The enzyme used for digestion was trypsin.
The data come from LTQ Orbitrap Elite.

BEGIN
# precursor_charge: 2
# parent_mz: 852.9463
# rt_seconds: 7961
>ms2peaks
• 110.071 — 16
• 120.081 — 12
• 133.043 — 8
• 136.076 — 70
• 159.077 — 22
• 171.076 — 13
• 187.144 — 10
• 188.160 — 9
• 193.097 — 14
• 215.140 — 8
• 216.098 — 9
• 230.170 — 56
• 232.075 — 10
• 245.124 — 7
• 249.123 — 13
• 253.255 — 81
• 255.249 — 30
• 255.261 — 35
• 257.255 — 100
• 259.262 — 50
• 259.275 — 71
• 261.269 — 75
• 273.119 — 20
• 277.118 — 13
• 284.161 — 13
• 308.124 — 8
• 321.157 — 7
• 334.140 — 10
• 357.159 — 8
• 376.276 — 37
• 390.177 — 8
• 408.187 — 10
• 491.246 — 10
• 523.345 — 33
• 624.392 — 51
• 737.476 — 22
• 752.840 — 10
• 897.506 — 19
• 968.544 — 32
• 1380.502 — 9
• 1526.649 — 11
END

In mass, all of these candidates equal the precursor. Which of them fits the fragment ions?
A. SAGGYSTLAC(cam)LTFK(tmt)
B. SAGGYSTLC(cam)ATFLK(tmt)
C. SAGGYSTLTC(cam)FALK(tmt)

Answer: A, SAGGYSTLAC(cam)LTFK(tmt). The number of matched b and y ions is 9 for A, 6 for B and 5 for C.

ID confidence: very high, 99%
Labelled peaks: 376.276 [y1], 523.345 [y2], 624.392 [y3], 737.476 [y4], 897.506 [y5], 968.544 [y6], 159.077 [b2], 216.098 [b3], 273.119 [b4], 245.124 [a4], 308.124 [internal-GYS], 120.081 [Imm-F], 133.043 [Imm-C(cam)], 136.076 [Imm-Y], 230.170 [whole tag]